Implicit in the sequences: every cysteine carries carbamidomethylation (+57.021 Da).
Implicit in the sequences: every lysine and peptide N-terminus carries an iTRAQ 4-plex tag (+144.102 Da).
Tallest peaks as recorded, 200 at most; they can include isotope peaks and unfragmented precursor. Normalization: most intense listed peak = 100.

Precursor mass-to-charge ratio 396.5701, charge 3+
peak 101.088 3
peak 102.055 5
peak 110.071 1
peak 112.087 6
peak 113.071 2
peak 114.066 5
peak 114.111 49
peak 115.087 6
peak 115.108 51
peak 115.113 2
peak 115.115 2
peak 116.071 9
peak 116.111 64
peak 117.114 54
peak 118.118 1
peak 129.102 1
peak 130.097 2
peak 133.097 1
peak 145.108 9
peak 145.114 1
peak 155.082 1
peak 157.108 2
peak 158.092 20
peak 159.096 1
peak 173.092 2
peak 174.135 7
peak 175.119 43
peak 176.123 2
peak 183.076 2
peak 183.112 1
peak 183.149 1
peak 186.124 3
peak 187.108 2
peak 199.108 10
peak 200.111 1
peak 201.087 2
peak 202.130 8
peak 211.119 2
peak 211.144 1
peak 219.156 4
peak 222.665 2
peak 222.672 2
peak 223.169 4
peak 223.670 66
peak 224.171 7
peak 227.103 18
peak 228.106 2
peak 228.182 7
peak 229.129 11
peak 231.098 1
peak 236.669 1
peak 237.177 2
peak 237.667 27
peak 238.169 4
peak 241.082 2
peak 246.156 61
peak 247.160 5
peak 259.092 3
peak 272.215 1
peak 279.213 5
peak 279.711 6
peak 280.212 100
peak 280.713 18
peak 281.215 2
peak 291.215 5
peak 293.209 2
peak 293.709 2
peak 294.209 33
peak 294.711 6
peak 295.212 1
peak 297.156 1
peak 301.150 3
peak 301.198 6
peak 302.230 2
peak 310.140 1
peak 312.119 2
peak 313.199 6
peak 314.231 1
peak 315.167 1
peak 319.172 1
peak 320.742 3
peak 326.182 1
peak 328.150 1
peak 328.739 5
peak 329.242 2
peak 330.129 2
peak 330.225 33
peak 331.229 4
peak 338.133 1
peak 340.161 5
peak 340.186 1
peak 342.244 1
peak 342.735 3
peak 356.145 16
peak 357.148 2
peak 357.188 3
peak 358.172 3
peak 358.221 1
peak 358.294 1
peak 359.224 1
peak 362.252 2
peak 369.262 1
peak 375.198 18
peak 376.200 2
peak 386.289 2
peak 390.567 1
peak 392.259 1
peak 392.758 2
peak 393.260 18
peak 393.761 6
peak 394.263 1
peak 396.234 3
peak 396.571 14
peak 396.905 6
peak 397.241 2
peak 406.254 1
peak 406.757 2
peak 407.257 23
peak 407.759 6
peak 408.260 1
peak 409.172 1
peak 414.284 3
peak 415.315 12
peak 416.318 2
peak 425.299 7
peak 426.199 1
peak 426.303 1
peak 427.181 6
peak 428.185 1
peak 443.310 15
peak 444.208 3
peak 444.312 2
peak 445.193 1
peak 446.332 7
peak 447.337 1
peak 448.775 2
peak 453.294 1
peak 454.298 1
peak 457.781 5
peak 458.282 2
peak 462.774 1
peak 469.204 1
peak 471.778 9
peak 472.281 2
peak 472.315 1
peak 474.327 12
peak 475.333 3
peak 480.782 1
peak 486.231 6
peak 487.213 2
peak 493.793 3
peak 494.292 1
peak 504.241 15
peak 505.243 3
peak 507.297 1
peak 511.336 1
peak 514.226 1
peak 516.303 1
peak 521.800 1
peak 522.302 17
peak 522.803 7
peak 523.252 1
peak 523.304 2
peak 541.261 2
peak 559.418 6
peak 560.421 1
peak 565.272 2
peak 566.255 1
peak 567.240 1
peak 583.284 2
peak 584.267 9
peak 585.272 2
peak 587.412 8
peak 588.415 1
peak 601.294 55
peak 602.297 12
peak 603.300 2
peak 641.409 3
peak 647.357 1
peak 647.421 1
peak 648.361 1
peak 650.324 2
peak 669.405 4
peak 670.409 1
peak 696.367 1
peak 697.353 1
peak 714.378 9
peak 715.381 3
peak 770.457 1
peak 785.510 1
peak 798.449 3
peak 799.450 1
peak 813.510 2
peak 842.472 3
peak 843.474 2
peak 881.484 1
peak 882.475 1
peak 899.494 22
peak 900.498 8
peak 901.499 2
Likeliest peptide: GKLPEEAR 99%
Chemical formula: C46[13C]6H90N14[15N]2O15
Bonds covered: 7 of 7
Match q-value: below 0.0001
Observed mass: 1186.688 Da
Order not fixed by the main ion series: none
Matched peaks: {"102.055": "imm. E", "112.087": "imm. R-NH3", "114.111": "reporter ion", "115.108": "reporter ion", "115.113": "reporter ion", "115.115": "reporter ion", "116.111": "reporter ion", "117.114": "reporter ion", "118.118": "reporter ion iso1", "145.108": "cleaved tag", "157.108": "y1-H2O+", "158.092": "y1-NH3+", "159.096": "y1-NH3+ iso1", "173.092": "EA-CO internal", "174.135": "a1+", "175.119": "y1+", "176.123": "y1+ iso1", "183.076": "EA-H2O internal", "183.149": "LP-CO internal", "199.108": "PE-CO internal", "200.111": "PE-CO internal iso1", "201.087": "EA internal", "202.130": "b1+", "211.144": "LP internal", "227.103": "PE internal", "228.106": "PE internal iso1", "229.129": "y2-NH3+", "231.098": "EE-CO internal", "237.667": "b2++", "238.169": "b2++ iso1", "241.082": "EE-H2O internal", "246.156": "y2+", "247.160": "y2+ iso1", "259.092": "EE internal", "294.209": "b3++", "294.711": "b3++ iso1", "295.212": "b3++ iso2", "301.150": "y5++", "312.119": "EEA-H2O internal", "330.129": "EEA internal", "338.133": "PEE-H2O internal", "340.186": "LPE internal", "342.735": "b4++", "356.145": "PEE internal", "357.148": "PEE internal iso1", "357.188": "y3-H2O+", "358.172": "y3-NH3+", "358.294": "KL-CO internal", "375.198": "y3+", "376.200": "y3+ iso1", "386.289": "KL internal", "390.567": "prec-H2O+++", "396.571": "prec+++", "396.905": "prec+++ iso1", "397.241": "prec+++ iso2", "407.257": "b5++", "407.759": "b5++ iso1", "408.260": "b5++ iso2", "427.181": "PEEA internal", "428.185": "PEEA internal iso1", "446.332": "a2+", "447.337": "a2+ iso1", "462.774": "b6-H2O++", "471.778": "b6++", "472.281": "b6++ iso1", "474.327": "b2+", "475.333": "b2+ iso1", "486.231": "y4-H2O+", "487.213": "y4-NH3+", "493.793": "y7++", "494.292": "y7++ iso1", "504.241": "y4+", "505.243": "y4+ iso1", "507.297": "b7++", "559.418": "a3+", "560.421": "a3+ iso1", "583.284": "y5-H2O+", "584.267": "y5-NH3+", "585.272": "y5-NH3+ iso1", "587.412": "b3+", "588.415": "b3+ iso1", "601.294": "y5+", "602.297": "y5+ iso1", "603.300": "y5+ iso2", "696.367": "y6-H2O+", "697.353": "y6-NH3+", "714.378": "y6+", "715.381": "y6+ iso1", "785.510": "a5+", "813.510": "b5+"}

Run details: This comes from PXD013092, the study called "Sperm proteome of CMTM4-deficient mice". This sample is of Mus musculus origin. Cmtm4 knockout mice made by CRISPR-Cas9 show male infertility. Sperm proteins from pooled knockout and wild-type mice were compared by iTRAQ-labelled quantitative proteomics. Sample details: material: sperm; itraq mix: Cmtm4 knockout and wild type. Protein cleavage by trypsin. The experiment used Q Exactive as its mass spectrometer.